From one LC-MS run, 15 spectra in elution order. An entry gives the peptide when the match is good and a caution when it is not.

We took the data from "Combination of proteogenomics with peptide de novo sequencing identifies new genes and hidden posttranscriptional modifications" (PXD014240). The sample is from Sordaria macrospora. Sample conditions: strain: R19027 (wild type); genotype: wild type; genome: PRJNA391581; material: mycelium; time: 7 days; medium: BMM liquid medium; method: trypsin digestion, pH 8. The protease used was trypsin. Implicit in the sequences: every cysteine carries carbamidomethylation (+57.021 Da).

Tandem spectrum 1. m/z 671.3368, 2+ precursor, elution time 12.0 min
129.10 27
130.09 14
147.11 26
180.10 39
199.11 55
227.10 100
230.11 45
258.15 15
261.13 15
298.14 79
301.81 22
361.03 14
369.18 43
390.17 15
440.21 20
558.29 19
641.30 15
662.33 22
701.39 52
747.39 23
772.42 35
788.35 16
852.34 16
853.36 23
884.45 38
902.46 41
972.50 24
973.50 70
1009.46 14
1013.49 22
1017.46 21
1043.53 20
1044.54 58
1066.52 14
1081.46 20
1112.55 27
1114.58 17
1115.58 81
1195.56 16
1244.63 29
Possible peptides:
- TQVEHGIQ[Deamidated]DSVK | 85%
What each peak is: y1 147.11; y7 747.39; y8 884.45; y9 1013.49; y10 1112.55; b2 230.11; b9 1009.46; b11 1195.56; y1-H2O 129.10; y1-NH3 130.09; b4-H2O 440.21; precursor-H2O++ 662.33

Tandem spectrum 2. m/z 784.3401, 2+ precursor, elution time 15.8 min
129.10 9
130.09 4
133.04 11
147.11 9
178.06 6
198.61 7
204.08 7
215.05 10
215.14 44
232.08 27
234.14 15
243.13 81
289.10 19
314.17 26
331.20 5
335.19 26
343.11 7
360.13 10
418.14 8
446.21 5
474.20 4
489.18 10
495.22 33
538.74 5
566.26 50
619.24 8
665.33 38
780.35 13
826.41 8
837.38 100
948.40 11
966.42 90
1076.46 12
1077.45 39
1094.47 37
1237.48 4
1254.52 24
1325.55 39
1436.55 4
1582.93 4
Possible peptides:
- LEACQEGDVACTSK | 99%
What each peak is: y1 147.11; y2 234.14; y3 335.19; y4 495.22; y5 566.26; y6 665.33; y7 780.35; y8 837.38; y9 966.42; y10 1094.47; y11 1254.52; y12 1325.55; b2 243.13; b3 314.17; b4 474.20; y1-H2O 129.10; y1-NH3 130.09; y9-H2O 948.40; y10-NH3 1077.45; y10-H2O++ 538.74; y11-NH3 1237.48; y11-NH3++ 619.24; a2 215.14; a4 446.21; internal-AC-CO 204.08; internal-AC 232.08; internal-CQ 289.10; internal-ACQ 360.13; internal-CQE 418.14; internal-EACQ 489.18; C(cam) immonium 133.04

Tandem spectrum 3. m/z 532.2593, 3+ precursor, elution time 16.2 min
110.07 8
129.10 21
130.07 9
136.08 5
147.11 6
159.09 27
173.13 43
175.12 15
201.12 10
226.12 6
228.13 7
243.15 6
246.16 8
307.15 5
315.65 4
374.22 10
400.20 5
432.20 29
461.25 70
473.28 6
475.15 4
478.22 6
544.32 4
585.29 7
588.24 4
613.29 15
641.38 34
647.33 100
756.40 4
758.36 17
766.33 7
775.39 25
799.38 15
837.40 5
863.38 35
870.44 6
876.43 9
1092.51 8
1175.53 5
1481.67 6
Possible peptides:
- INKM[Oxidation]DTTQWSQAR | 99%
What each peak is: y1 175.12; y2 246.16; y3 374.22; y4 461.25; y5 647.33; y6 775.39; y7 876.43; y9 1092.51; y12 1481.67; b2 228.13; y5-NH3++ 315.65; y6-NH3 758.36; internal-NK 243.15; W immonium 159.09

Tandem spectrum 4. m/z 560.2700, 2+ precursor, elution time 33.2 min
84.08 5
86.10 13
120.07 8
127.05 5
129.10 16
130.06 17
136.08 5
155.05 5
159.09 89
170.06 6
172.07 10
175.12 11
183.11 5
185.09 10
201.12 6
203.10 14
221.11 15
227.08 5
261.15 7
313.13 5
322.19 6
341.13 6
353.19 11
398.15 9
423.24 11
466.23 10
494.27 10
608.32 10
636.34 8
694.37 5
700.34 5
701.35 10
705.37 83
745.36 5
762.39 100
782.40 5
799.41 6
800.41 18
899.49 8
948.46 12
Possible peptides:
- GNWGPNATFR | 99%
What each peak is: y1 175.12; y2 322.19; y3 423.24; y4 494.27; y5 608.32; y6 705.37; y6++ 353.19; y7 762.39; y8 948.46; b2 172.07; y7-NH3 745.36; y8-NH3++ 466.23; b2-NH3 155.05; b3-NH3 341.13; b4-NH3 398.15; W immonium 159.09

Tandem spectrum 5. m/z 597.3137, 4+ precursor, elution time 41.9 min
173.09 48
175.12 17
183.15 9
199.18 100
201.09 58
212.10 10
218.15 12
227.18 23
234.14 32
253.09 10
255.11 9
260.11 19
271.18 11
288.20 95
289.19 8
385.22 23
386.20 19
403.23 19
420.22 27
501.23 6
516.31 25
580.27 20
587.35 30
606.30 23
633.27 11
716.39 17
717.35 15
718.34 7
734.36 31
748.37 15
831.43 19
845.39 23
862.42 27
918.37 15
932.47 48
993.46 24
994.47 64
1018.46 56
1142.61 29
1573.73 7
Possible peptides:
- LLGGASIDKHHDPLTDEALNAAK | 90%
What each peak is: y2 218.15; y3 289.19; y4 403.23; y5 516.31; y6 587.35; y7 716.39; y8 831.43; y9 932.47; y11 1142.61; b2 227.18; y3-H2O 271.18; y4-H2O 385.22; y4-NH3 386.20; a2 199.18

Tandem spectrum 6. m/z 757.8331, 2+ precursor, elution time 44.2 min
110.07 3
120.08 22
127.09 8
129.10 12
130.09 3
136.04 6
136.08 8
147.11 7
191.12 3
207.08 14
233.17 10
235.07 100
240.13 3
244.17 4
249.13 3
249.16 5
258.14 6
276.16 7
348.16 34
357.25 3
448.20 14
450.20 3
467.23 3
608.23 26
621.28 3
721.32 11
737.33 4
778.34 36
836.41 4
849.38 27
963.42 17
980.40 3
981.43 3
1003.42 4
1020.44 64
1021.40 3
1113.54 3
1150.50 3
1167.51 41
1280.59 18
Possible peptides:
- AM[Dioxidation]LFGNAGLCGDEK | 85%
What each peak is: y1 147.11; y2 276.16; y4 448.20; y5 608.23; y6 721.32; y7 778.34; y8 849.38; y9 963.42; y10 1020.44; y11 1167.51; y12 1280.59; b2 235.07; b3 348.16; b7 737.33; y1-H2O 129.10; y1-NH3 130.09; y2-H2O 258.14; y10-NH3 1003.42; a2 207.08; F immonium 120.08

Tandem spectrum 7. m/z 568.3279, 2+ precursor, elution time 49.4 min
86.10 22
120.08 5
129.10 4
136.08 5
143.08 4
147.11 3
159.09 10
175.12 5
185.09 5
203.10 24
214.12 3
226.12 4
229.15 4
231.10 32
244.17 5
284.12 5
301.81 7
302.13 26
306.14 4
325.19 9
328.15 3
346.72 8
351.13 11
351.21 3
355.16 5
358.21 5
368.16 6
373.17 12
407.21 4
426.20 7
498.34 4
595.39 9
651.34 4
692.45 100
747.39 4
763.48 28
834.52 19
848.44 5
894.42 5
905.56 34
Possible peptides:
- TEAAAPPRLPL | 99%
What each peak is: y2 229.15; y4 498.34; y5 595.39; y6 692.45; y6++ 346.72; y7 763.48; y8 834.52; y9 905.56; b2 231.10; b3 302.13; b4 373.17; b3-H2O 284.12; b4-H2O 355.16; b5-H2O 426.20; a2 203.10; internal-AA 143.08; internal-AAA 214.12; internal-PPR 351.21; L/I immonium 86.10

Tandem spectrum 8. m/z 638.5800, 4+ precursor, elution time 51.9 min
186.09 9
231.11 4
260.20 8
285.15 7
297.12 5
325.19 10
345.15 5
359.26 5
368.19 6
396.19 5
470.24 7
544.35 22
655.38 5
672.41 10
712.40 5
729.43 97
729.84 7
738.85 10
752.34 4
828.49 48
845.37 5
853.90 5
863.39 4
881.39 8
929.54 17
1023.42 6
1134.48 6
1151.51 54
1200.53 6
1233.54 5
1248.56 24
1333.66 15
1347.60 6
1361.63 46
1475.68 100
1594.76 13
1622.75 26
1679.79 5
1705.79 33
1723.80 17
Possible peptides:
- KFD[Dehydrated]ASYDRGEPLNFTVGQGQVIK | 35%
- KFDASYD[Dehydrated]RGEPLNFTVGQGQVIK | 35%
- KFDAS[Dehydrated]YDRGEPLNFTVGQGQVIK | 5%
What each peak is, taking the likeliest candidate: y2 260.20; y3 359.26; y5 544.35; y6 672.41; y7 729.43; y8 828.49; y9 929.54; b10 1151.51; b11 1248.56; b12 1361.63; b13 1475.68; b14 1622.75; b15 1723.80; y6-NH3 655.38; y7-NH3 712.40; b10-NH3 1134.48; b13-NH3++ 729.84; b15-H2O 1705.79; b15-NH3++ 853.90; a12 1333.66; a14 1594.76; internal-GQ 186.09; internal-VGQ 285.15; internal-PLN 325.19

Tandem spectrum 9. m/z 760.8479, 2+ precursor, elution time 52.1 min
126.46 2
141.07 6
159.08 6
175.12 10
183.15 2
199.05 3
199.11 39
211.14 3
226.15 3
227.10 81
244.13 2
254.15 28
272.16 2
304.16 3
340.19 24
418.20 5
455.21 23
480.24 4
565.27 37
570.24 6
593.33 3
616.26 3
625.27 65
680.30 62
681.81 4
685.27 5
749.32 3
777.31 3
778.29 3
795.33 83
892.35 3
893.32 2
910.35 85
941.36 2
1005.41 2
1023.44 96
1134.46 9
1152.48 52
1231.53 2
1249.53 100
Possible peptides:
- GTLPELDN[Deamidated]DFNER | 99%
What each peak is: y1 175.12; y2 304.16; y3 418.20; y4 565.27; y5 680.30; y6 795.33; y7 910.35; y8 1023.44; y9 1152.48; y10 1249.53; y10++ 625.27; y11++ 681.81; b2 159.08; b3 272.16; y6-H2O 777.31; y7-H2O 892.35; y7-NH3 893.32; y9-H2O 1134.46; y10-H2O 1231.53; y10-H2O++ 616.26; b2-H2O 141.07; b3-H2O 254.15; b5-H2O 480.24; b6-H2O 593.33; internal-LP-CO 183.15; internal-PE-CO 199.11; internal-LP 211.14; internal-PE 227.10; internal-LPE 340.19; internal-PELD 455.21; internal-PELDN[Deamidated] 570.24; internal-PELDN[Deamidated]D 685.27

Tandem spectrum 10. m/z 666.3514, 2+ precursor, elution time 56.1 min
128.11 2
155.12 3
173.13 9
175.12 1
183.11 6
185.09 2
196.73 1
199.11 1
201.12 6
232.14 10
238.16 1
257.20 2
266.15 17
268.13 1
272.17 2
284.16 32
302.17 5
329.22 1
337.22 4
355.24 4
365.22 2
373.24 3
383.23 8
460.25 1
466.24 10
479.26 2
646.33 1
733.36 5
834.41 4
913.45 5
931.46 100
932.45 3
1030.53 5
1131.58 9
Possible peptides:
- VTTVPTSWLDGR | 99%
What each peak is: y1 175.12; y2 232.14; y4 460.25; y5 646.33; y6 733.36; y7 834.41; y8 931.46; y8++ 466.24; y9 1030.53; y10 1131.58; b2 201.12; b3 302.17; y8-H2O 913.45; b2-H2O 183.11; b3-H2O 284.16; b4-H2O 383.23; a2 173.13; internal-PT 199.11

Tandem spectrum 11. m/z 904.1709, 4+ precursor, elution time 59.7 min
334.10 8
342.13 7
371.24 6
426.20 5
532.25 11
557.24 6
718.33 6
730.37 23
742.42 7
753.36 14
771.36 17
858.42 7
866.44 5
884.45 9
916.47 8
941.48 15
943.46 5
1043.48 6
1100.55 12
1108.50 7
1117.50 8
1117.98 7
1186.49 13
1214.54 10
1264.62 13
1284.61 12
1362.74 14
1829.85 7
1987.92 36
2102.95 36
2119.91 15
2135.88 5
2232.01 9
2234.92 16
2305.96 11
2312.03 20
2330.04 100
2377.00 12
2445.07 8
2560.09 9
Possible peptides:
- IPAQEMTIGLDDPEDGTDVNTHYGWDNEKPVR as its M+1 isotope | 90%
What each peak is: y3 371.24; y6 742.42; y9 1100.55; y15 1829.85; y17 1987.92; y18 2102.95; b7 771.36; b8 884.45; b9 941.48; b12 1284.61; y20-NH3 2312.03; b7-H2O 753.36; b8-H2O 866.44; internal-DPE 342.13; internal-PAQE 426.20; internal-PAQEM 557.24

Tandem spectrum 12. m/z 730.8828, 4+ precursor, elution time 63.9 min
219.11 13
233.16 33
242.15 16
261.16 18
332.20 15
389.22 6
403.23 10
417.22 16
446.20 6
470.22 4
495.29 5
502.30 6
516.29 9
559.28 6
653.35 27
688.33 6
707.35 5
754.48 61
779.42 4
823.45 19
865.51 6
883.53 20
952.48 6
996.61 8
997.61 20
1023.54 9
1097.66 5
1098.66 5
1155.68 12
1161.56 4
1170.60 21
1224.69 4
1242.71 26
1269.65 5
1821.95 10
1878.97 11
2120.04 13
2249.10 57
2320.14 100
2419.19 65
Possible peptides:
- FIAAVVAEN[Ammonia-loss]GSGPNVNKVFAEGIHVGGQR | 30%
- FIAAVVAENGSGPN[Ammonia-loss]VNKVFAEGIHVGGQR | 20%
- FIAAVVAENGSGPNVN[Ammonia-loss]KVFAEGIHVGGQR | 20%
What each peak is, taking the likeliest candidate: y4 417.22; y5 516.29; y6 653.35; y8 823.45; y9 952.48; y10 1023.54; y11 1170.60; y12 1269.65; y17 1821.95; y18 1878.97; y21 2120.04; y21+++ 707.35; y22 2249.10; y23 2320.14; y24 2419.19; b2 261.16; b3 332.20; b4 403.23; b5 502.30; a2 233.16; internal-FA 219.11; internal-AAV 242.15

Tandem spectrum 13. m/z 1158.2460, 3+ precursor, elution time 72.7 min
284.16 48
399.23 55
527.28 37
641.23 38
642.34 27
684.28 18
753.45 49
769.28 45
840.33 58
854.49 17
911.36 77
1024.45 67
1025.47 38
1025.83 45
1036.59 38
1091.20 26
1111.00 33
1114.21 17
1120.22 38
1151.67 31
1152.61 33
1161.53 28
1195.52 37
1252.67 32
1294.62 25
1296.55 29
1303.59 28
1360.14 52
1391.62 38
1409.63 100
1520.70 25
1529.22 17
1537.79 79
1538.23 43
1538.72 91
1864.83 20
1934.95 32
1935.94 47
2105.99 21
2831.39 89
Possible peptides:
- WSDDHQAALGNTLKPDDLQDTPSVLLKDPVSP | 85%
What each peak is: y4 399.23; y6 642.34; y11 1151.67; b5 641.23; b6 769.28; b7 840.33; b8 911.36; b9 1024.45; b11 1195.52; b12 1296.55; b13 1409.63; b17 1864.83; b19 2105.99; b20++ 1111.00; b21++ 1161.53; b26 2831.39; y3-H2O 284.16; y10-H2O 1036.59; b13-H2O 1391.62; b14-NH3 1520.70; b24-NH3++ 1294.62; b28-NH3++ 1529.22; internal-PDDLQD 684.28

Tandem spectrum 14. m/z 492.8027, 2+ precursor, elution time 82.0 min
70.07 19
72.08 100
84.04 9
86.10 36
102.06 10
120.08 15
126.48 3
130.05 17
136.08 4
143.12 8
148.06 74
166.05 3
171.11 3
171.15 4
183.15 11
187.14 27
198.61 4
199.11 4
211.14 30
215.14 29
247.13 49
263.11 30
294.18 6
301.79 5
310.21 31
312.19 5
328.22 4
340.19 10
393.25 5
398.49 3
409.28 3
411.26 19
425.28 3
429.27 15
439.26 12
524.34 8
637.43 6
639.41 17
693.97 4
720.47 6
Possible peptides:
- TLLTPLVVE | 99%
What each peak is: y1 148.06; y2 247.13; b2 215.14; b3 328.22; b4 429.27; b6 639.41; y1-H2O 130.05; b3-H2O 310.21; b4-H2O 411.26; b7-H2O 720.47; a2 187.14; internal-TP-CO 171.11; internal-PL-CO 183.15; internal-TP 199.11; internal-PL 211.14; internal-LTP 312.19; P immonium 70.07; V immonium 72.08; E-H2O immonium 84.04; L/I immonium 86.10; E immonium 102.06

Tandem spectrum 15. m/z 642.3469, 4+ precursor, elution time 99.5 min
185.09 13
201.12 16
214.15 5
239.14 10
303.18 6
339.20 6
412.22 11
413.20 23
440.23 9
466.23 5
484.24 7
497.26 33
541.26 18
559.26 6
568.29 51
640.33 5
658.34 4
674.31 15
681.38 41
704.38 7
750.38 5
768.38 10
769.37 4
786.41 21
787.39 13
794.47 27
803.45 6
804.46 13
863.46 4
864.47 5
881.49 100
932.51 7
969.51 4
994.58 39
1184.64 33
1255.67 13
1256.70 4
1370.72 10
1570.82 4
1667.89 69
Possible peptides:
- LSSSPSVQLPSLDAW[Trp->Kynurenin]LSLLAGHQR | 90%
What each peak is: y2 303.18; y3 440.23; y4 497.26; y5 568.29; y6 681.38; y7 794.47; y8 881.49; y9 994.58; y10 1184.64; y11 1255.67; y12 1370.72; y14 1570.82; y15 1667.89; b2 201.12; b7 658.34; b8 786.41; y8-NH3 864.47; b6-H2O 541.26; b7-H2O 640.33; b8-H2O 768.38; b8-NH3 769.37; internal-QLP 339.20; internal-PSVQ 412.22; internal-PSLD 413.20; internal-PSLDA 484.24